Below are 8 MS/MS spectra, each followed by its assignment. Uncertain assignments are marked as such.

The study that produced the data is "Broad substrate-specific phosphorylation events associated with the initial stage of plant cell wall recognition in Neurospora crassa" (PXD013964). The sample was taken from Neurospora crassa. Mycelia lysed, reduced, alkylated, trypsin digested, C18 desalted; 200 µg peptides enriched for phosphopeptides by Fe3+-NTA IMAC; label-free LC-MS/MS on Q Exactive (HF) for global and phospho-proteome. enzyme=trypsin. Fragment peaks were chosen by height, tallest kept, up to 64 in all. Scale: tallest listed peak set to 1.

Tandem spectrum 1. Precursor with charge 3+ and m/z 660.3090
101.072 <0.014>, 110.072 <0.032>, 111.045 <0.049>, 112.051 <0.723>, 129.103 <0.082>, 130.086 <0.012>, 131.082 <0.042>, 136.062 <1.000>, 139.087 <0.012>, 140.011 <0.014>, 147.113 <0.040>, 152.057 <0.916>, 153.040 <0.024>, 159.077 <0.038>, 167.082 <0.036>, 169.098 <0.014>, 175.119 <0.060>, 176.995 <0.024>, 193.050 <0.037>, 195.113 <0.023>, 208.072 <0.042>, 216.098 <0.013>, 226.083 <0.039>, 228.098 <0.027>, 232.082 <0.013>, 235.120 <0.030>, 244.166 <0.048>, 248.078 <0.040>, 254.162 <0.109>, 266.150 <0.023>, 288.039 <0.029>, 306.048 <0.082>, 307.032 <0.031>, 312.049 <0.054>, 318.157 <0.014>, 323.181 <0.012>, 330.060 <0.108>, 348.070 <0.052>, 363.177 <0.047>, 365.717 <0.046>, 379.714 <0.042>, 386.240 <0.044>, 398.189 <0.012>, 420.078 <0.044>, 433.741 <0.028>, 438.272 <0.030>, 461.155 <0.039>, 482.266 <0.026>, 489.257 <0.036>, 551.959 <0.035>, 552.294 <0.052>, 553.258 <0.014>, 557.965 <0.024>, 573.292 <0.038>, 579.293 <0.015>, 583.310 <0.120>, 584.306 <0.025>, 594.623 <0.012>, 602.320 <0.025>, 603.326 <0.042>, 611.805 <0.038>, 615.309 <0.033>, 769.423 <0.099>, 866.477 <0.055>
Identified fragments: 147.113 y1 +K, 386.240 y4 +PAA, 769.423 y8, 866.477 y9 +P, 433.741 y9(2+), 482.266 y10(2+) +P, 159.077 b2 +SA, 129.103 y1-H2O, 130.086 y1-NH3, 584.306 y6-NH3, 228.098 b3-H3PO4, 131.082 a2, 101.072 Imm-Q
Suggested sequence: SAS(ph)PVKTPS(ph)PPPAQSPAAK as its M+1 isotope - 0.45 or SASPVKT(ph)PS(ph)PPPAQSPAAK as its M+1 isotope - 0.10 or SAS(ph)PVKT(ph)PSPPPAQSPAAK as its M+1 isotope - 0.10 or other - 0.35

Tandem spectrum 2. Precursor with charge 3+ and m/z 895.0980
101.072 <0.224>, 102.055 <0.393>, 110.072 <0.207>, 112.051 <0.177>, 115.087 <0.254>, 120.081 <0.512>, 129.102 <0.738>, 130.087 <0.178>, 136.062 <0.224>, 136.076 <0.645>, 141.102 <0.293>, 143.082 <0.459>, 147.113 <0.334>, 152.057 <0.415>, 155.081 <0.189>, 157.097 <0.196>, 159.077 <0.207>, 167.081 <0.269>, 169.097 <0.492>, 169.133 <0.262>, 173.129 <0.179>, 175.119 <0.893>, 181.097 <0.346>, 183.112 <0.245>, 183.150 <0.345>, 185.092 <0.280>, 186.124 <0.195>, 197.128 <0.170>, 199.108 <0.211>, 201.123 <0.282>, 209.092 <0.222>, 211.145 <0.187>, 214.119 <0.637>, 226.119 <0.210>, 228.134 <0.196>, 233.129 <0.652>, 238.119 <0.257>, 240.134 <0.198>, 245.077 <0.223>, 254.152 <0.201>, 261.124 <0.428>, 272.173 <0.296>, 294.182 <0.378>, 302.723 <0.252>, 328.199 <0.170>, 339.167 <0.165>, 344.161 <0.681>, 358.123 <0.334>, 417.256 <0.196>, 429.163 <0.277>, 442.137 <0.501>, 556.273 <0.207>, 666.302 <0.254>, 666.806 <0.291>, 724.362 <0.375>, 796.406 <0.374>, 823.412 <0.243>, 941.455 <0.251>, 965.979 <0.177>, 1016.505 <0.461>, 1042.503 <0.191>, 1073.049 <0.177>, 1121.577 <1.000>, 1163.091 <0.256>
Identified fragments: 175.119 y1 +R, 941.455 y9, 1042.503 y10 +T, 965.979 y19(2+), 1016.505 y20(2+) +T, 1073.049 y21(2+) +I, 1121.577 y22(2+) +P, 261.124 b2 +PY, 442.137 b3 +T(ph), 1163.091 y23-H3PO4(2+), 344.161 b3-H3PO4, 233.129 a2, 120.081 Imm-F, 136.076 Imm-Y
Suggested sequence: PYT(ph)PITTGRPSFGSVTSSSTTTTTR - 0.90
Monoisotopic mass: 2682.2538 Da
Intensity explained: 33%

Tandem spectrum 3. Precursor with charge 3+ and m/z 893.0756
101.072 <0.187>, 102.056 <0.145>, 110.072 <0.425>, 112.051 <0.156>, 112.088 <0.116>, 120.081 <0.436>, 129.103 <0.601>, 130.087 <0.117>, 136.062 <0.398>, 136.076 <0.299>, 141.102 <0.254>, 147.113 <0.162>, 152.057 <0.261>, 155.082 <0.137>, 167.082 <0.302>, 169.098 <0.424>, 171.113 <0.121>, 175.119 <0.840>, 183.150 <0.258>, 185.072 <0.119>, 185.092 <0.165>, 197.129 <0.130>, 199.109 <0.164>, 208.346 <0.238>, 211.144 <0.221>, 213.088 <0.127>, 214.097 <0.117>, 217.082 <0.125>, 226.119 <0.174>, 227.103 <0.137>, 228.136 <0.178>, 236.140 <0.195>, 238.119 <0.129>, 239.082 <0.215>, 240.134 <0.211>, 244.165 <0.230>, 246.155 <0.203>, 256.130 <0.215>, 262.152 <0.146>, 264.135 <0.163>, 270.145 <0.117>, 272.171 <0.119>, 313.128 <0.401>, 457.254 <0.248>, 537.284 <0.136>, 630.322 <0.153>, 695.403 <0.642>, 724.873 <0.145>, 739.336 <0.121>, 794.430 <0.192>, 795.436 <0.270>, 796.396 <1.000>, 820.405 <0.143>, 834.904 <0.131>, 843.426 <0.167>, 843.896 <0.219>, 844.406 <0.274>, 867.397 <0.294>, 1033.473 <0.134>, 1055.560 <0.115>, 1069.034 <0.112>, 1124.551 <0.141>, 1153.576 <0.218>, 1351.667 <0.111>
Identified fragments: -
Suggested sequence: no peptide assigned

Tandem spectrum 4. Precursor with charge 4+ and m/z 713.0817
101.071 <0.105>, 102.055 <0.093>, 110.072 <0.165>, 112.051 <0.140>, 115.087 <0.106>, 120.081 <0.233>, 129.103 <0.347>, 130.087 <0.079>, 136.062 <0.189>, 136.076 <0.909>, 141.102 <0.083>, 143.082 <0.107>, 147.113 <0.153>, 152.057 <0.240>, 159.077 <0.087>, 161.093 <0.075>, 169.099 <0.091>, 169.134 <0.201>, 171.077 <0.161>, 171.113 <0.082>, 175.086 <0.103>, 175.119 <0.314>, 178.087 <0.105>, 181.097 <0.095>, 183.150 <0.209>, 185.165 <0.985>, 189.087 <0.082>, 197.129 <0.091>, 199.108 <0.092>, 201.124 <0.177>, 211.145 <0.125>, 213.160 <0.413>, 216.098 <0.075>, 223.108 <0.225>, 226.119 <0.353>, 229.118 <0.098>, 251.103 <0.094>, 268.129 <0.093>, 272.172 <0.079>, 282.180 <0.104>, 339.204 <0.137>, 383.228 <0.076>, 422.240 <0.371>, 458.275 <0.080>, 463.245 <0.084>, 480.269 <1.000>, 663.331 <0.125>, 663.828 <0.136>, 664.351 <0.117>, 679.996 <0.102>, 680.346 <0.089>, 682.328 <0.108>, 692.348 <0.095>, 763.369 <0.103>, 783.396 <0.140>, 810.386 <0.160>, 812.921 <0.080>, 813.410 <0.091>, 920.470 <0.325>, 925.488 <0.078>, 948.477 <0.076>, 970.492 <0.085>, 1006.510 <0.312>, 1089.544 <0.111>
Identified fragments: -
Suggested sequence: no reliable match

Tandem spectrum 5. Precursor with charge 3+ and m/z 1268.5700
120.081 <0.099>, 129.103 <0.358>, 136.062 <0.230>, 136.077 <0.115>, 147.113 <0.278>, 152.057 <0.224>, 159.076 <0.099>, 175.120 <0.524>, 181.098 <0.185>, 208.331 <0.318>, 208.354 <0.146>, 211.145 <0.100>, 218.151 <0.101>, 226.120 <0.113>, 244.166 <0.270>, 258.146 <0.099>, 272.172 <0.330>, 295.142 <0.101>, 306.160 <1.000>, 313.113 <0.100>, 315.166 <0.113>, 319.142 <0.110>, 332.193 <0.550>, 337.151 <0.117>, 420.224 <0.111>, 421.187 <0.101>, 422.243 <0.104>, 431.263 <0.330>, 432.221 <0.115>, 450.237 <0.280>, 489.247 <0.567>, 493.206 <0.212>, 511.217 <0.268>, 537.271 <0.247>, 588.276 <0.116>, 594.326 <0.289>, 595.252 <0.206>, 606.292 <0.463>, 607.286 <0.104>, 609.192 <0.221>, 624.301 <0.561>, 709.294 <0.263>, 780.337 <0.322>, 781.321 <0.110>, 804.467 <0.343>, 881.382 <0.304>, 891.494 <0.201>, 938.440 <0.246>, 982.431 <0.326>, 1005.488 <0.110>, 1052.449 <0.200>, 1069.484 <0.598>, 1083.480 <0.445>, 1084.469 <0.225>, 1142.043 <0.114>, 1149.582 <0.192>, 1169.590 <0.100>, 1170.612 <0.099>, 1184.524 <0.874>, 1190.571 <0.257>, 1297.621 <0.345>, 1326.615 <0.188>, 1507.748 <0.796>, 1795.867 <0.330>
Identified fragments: 147.113 y1 +K, 218.151 y2 +A, 332.193 y3 +N, 431.263 y4 +V, 594.326 y5 +Y, 804.467 y7 +PL, 891.494 y8 +S, 1149.582 y10 +EE, 159.076 b2 +SA, 258.146 b3 +V, 1326.615 b13, 129.103 y1-H2O, 315.166 y3-NH3, 1142.043 y22-H3PO4(2+), 1190.571 y23-H3PO4(2+), 136.077 Imm-Y
Suggested sequence: SAVPPPMTAAQQM(ox)PPPQSPEMAS(ph)GAVEESPLYVNAK - 0.50 or SAVPPPM(ox)TAAQQMPPPQSPEMAS(ph)GAVEESPLYVNAK - 0.40

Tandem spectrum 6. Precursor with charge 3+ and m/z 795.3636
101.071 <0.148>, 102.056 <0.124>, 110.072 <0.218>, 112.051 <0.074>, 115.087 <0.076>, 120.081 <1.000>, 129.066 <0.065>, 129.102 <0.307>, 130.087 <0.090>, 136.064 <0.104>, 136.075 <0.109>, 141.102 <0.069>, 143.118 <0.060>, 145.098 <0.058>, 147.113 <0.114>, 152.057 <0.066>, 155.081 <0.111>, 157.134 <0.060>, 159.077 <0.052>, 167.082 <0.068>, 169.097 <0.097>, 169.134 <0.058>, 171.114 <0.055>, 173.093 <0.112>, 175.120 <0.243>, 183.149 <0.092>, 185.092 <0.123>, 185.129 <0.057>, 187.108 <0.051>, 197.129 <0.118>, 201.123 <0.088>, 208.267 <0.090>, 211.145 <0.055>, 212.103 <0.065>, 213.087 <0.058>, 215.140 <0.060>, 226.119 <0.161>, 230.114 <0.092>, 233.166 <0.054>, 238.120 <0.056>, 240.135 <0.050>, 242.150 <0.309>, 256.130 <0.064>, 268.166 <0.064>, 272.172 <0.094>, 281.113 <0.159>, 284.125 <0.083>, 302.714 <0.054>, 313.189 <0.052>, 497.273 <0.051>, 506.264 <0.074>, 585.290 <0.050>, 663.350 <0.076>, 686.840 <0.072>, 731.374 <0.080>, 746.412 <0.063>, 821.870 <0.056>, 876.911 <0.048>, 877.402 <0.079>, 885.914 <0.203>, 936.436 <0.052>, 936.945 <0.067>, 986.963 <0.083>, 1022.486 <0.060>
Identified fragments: 147.113 y1 +K, 145.098 y3(2+) +AA, 585.290 y10(2+), 129.066 b2 +GA, 242.150 b3 +L, 313.189 b4 +A, 129.102 y1-H2O, 130.087 y1-NH3, 201.123 y2-NH3, 686.840 y13-H3PO4(2+), 885.914 y17-H3PO4(2+), 936.436 y18-H3PO4(2+), 986.963 y19-H3PO4(2+), 1022.486 y20-H3PO4(2+), 497.273 b6-H2O, 101.071 a2, 238.120 int TPG-H2O, 256.130 int TPG, 284.125 int PGE, 102.056 Imm-E, 936.945 y18-H3PO4(2+)+i
Suggested sequence: GALATTPGEDADDSRRS(ph)WGAAAK as its M+1 isotope - 0.50 or GALATTPGEDADDS(ph)RRSWGAAAK as its M+1 isotope - 0.40

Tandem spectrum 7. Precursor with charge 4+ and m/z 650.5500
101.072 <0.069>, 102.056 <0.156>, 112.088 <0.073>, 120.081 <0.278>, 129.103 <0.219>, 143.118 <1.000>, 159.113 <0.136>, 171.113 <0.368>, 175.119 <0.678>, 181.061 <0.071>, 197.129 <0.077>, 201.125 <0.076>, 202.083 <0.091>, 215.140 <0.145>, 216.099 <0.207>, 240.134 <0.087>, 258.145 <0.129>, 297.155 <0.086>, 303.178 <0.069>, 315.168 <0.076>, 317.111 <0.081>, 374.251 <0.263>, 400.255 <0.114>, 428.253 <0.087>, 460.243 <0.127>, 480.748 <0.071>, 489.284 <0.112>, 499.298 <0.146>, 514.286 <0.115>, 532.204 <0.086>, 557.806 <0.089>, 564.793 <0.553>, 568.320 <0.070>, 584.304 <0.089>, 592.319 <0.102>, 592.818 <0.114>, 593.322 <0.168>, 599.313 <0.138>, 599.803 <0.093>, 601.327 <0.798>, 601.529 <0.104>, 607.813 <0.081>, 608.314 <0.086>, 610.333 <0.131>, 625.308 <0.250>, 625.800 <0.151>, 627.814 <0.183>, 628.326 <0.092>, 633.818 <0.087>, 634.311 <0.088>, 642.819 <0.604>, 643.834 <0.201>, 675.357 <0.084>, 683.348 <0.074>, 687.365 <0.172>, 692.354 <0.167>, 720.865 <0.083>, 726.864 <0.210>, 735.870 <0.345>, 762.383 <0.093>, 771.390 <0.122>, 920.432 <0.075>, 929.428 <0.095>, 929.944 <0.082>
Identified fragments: 175.119 y1 +R, 374.251 y3 +AK, 489.284 y4 +D, 297.155 y7(3+) +ERD, 480.748 y8(2+) +A, 564.793 y10(2+) +PA, 171.113 b2 +GL, 258.145 b3 +S, 315.168 b4 +G, 428.253 b5 +L, 642.819 y12-H3PO4(2+), 692.354 y13-H3PO4(2+), 735.870 y14-H3PO4(2+), 771.390 y15-H3PO4(2+), 929.428 y18-H3PO4(2+), 240.134 b3-H2O, 143.118 a2, 400.255 a5, 625.800 precursor-H3PO4(4+), 201.125 int LS, 202.083 int SN, 216.099 int SQ, 317.111 int SND, 101.072 Imm-Q, 102.056 Imm-E, 112.088 Imm-R-NH3
Suggested sequence: GLSGLSQSNDASVSS(ph)PAAERDDAKR as its M+1 isotope - 0.75 or GLSGLSQSNDASVS(ph)SPAAERDDAKR as its M+1 isotope - 0.25

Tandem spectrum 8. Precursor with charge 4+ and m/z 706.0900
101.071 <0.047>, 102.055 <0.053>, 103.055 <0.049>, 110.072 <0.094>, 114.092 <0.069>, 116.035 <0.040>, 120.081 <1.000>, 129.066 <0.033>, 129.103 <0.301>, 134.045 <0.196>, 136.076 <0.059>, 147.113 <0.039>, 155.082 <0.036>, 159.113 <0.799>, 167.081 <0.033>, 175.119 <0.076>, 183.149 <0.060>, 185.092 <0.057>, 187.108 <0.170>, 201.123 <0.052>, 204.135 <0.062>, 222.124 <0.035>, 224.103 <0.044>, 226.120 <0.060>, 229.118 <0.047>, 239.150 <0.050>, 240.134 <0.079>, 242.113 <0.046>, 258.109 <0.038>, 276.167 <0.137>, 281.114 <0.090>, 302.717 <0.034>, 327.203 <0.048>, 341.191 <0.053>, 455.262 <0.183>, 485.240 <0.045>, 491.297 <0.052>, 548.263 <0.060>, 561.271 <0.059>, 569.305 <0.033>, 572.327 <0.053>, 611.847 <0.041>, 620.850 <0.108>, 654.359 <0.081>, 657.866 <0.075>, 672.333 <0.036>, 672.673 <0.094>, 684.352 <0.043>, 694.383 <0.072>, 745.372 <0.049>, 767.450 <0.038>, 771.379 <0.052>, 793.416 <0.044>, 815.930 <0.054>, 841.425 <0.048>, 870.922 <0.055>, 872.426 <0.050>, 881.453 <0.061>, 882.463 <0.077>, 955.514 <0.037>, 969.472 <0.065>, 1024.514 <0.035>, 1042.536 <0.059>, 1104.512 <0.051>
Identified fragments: 147.113 y1 +K, 204.135 y2 +G, 341.191 y3 +H, 684.352 y6 +SQQ, 771.379 y7 +S, 872.426 y8 +T, 969.472 y9 +P, 485.240 y9(2+), 187.108 b2 +SV, 129.103 y1-H2O, 226.120 b3-H2O, 159.113 a2, 155.082 int GP, 167.081 int SP-H2O, 185.092 int SP, 201.123 int IS, 224.103 int PSG-H2O, 242.113 int PSG, 101.071 Imm-Q, 102.055 Imm-E, 110.072 Imm-H, 120.081 Imm-F
Suggested sequence: SVGGPETRFPISPSGITS(ph)PTSSQQHGK as its M+2 isotope - 0.40 or SVGGPETRFPIS(ph)PSGITSPTSSQQHGK as its M+2 isotope - 0.30 or SVGGPETRFPISPSGIT(ph)SPTSSQQHGK as its M+2 isotope - 0.10 or SVGGPETRFPISPS(ph)GITSPTSSQQHGK as its M+2 isotope - 0.05 or other - 0.15